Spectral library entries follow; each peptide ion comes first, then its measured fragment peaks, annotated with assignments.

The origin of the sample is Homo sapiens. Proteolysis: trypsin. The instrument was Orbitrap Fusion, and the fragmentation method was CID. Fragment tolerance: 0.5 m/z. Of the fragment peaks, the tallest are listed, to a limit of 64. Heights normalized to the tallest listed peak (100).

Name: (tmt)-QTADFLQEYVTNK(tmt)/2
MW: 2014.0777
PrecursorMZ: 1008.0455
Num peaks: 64
358.12 7 b1
376.22 10 y1
459.20 8 b2
490.27 8 y2
530.19 8 b3
591.28 21 y3
645.28 56 b4
690.44 10 y4
707.58 7
792.39 11 b5
853.43 20 y5
881.44 7
899.78 11
905.34 21 b6
922.27 8
929.66 8
953.90 17
962.63 13
964.26 7
965.04 12
966.95 9
971.71 14
972.47 13
974.59 8
975.81 19
976.88 15
977.73 16
980.72 24
982.54 14 y6
983.68 17
986.12 24
989.84 13
990.84 8
993.83 11
999.21 23 p-18(2+)
1014.04 7
1031.81 8
1033.42 14 b7
1058.79 12
1065.58 9
1085.02 8
1089.62 11
1110.50 20 y7
1120.74 9
1122.87 8
1162.52 22 b8
1163.58 10 b8 13C
1205.93 10
1208.71 100
1209.91 8
1223.51 18 y8
1263.62 7
1325.58 16 b9
1335.19 10
1370.56 63 y9
1371.60 11 y9 13C
1424.59 24 b10
1439.77 12
1485.78 14 y10
1550.80 9
1556.83 13 y11
1639.84 11 b12 or y12-18
1657.76 17 y12
1859.83 11
Posterior probability: 0.99

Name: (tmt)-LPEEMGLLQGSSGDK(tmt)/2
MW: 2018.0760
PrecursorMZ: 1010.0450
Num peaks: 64
343.27 16 b1
376.20 35 y1
377.25 13
731.27 9
779.36 21 y6
780.26 15
830.49 19
831.38 14
839.19 11 y14(2+)
839.80 25
890.36 15 y7-17
891.48 11
895.22 14
908.31 14
918.49 11
921.53 18
925.15 12
925.81 12
933.76 42
936.27 14
949.22 11
952.90 10
976.24 11
979.17 17
984.53 18
986.79 15
992.89 19
999.40 13 b7
1002.43 18 y8-18
1020.51 13 y8
1021.48 11
1022.36 13
1054.33 10
1077.00 14
1079.70 11
1092.55 10
1094.93 9
1099.54 11
1105.18 18
1106.22 13
1112.81 9
1113.85 14
1114.55 13
1116.37 10
1120.42 15
1133.67 12 y9
1160.15 10
1190.55 14 y10
1191.60 26
1192.76 17
1211.51 12
1241.64 14
1242.66 23
1298.11 14
1322.63 16
1323.61 15
1360.05 11
1644.79 23
1645.73 54
1677.76 41
1678.73 100
1679.72 9
1865.83 25
1866.74 9
Posterior probability: 0.99

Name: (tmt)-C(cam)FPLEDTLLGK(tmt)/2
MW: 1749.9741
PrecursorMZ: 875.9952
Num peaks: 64
376.17 6 y1
427.08 7
489.03 4
540.18 32
546.26 11 y3
553.25 10
606.31 17 a3
659.46 5 y4
738.80 7
744.75 4
747.84 100
748.67 11
755.75 4
760.42 4 y5
772.00 4
774.23 6
778.83 4
797.53 5
809.34 28
810.13 6
817.90 5
824.45 4
836.33 6
837.76 4
840.39 4
844.92 8
848.93 4
850.42 5
851.38 4
853.37 5
854.53 4
855.63 5
857.70 5
858.53 5
860.57 6
861.54 5
864.27 6
865.24 4
866.89 7
897.22 4
918.04 6
942.52 61
943.40 6
949.55 4
966.23 4
976.81 4
978.37 4
989.52 4
991.31 6 b6
993.56 5
1002.96 6
1004.54 5 y7
1014.31 4
1033.72 5
1043.16 4
1053.09 6
1058.67 4
1066.40 4
1069.31 4
1182.87 4
1205.58 5 b8
1211.68 75
1212.66 7
1214.63 8 y9
Posterior probability: 0.95

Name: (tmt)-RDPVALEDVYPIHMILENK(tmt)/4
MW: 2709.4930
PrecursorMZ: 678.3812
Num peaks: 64
376.18 41 y1
377.25 8 y1 13C
446.21 8
473.36 8
489.23 14
490.28 24 y2
505.50 14
557.08 12
563.39 20 b8(2+)
569.82 11
577.60 12
579.06 97 b13(3+)
579.80 15
599.42 9
601.45 10
602.52 10
603.42 8
612.46 10
613.44 14
619.33 27 y3
620.36 8 y3 13C
621.59 9
622.89 100 b14(3+)
631.06 9
634.23 20
649.13 13
651.29 14
653.59 12
654.69 9
658.19 8
660.44 95 b15(3+)
661.26 21
662.52 8 y9(2+)
665.42 9
666.59 29
669.44 24 a4
670.29 9
672.39 20
694.38 18 b10(2+)
698.16 39 b16(3+)
698.78 12
716.16 9
722.51 16
732.36 30 y4
733.39 10 y4 13C
741.23 46 b17(3+)
742.33 10
744.65 13
756.30 12
763.95 12
773.12 14
779.27 32 b18(3+)
785.70 18
794.54 14
799.57 35 b12(2+)
800.39 8
820.15 15
820.88 14
829.59 55
830.56 10
845.49 16 y5
846.39 8 y5 13C
868.11 11 b13(2+)
1007.17 8
Posterior probability: 0.99

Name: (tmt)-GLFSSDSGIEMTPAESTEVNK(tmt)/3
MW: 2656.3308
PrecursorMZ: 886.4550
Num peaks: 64
376.20 16 y1
490.24 63 y2
491.39 13 y2 13C
547.39 31 b3 or b9(2+)
589.34 52 y3
590.34 11 y3 13C
593.52 13
602.57 59 y9(2+) or b10-18(2+)
612.00 30 b10(2+)
653.31 14 y10(2+)
677.44 21 b11(2+)
699.29 15
700.30 10
709.47 11 y11-18(2+)
714.25 11
718.56 36 y11(2+) or y4
719.40 10
727.98 100 b12(2+)
775.35 20
783.24 10
819.34 15 y5
836.48 13 b6
842.46 10
865.32 12
868.40 18 y14(2+)
869.43 40
870.48 16
871.34 15
874.76 58
876.12 20
877.29 20
877.98 11
906.51 30 y6
907.55 10 y6 13C
911.50 10 y15(2+)
945.17 10
961.68 12
969.74 11
981.69 10
998.30 14
1021.51 10
1026.13 45 b18-18(2+)
1035.27 23
1067.43 10
1076.13 11
1084.76 56 b19(2+)
1085.54 11
1093.48 27 b9
1094.47 16 b9 13C
1123.58 19
1133.14 10
1141.89 16
1185.63 12
1186.60 15
1187.61 12
1203.56 68 y9
1204.54 37 y9 13C
1222.57 19 b10
1223.55 20
1353.57 30 b11
1354.57 21 b11 13C
1454.64 72 b12
1455.65 61 b12 13C
1456.59 11
Posterior probability: 0.99